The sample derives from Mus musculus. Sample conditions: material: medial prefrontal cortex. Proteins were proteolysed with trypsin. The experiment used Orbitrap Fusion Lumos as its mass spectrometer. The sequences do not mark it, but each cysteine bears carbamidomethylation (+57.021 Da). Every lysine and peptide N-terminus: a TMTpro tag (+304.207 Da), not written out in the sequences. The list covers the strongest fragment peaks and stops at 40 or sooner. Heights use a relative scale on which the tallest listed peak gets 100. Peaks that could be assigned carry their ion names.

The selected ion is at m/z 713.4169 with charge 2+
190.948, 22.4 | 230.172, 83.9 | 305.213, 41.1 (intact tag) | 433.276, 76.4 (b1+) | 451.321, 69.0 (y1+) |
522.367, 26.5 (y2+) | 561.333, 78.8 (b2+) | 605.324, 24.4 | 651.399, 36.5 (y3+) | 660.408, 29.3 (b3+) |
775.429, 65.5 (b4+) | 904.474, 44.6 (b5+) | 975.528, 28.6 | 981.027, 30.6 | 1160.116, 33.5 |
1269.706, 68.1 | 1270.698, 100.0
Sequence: QQVDEAK
Estimated probability: 99%
PTMs: only the fixed ones; Chemical formula: C49[13C]14H106N12[15N]4O20; Precursor mass error: +5.1 ppm; Explained intensity: 54%; Bond coverage: 6 of 6; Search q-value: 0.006